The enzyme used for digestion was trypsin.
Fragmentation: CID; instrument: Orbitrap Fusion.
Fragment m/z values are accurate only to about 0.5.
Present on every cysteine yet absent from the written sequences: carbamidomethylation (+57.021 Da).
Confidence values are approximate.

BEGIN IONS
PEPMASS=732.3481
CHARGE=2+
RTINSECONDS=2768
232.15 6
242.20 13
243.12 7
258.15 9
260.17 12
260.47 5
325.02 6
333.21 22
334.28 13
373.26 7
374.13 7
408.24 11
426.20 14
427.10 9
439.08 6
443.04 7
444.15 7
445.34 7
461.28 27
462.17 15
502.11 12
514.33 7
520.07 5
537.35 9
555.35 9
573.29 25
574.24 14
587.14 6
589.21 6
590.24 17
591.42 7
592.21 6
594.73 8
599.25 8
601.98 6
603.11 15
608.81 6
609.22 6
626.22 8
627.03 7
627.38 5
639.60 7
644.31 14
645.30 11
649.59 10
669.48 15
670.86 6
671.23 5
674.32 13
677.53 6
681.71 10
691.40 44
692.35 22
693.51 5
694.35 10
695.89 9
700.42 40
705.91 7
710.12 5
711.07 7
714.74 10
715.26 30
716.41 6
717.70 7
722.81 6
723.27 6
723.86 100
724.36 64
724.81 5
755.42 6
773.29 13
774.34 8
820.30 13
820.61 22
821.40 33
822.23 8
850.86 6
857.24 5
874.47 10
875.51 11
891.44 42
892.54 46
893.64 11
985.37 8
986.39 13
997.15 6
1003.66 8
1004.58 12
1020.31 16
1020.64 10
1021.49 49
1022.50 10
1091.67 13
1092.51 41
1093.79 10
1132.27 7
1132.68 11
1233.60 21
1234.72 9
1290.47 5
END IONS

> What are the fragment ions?
y3 at 333.21, y4 at 461.28, y5 at 590.24, y6 at 691.40, y7 at 820.30, y8 at 891.44, y10 at 1091.67, y11++ at 603.11, b3 at 260.17, b4 at 373.26, b6 at 573.29, b7 at 644.31, b8 at 773.29, b9 at 874.47, y6-NH3 at 674.32, b3-H2O at 242.20, b5-H2O at 426.20, b6-H2O at 555.35, b8-H2O at 755.42, b10-H2O at 985.37, y5 isotope at 591.42, y6 isotope at 692.35, b8 isotope at 774.34

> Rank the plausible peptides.
TSALAEAETEQTGR [firm]

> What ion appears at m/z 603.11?
The peak at m/z 603.11 is assigned to y11++, which represents the last 11 residues (LAEAETEQTGR), charge 2+.

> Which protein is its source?
Aldehyde dehydrogenase domain-containing protein (AB1Y20_016299, A0AB34IEV5), residues 89 to 102.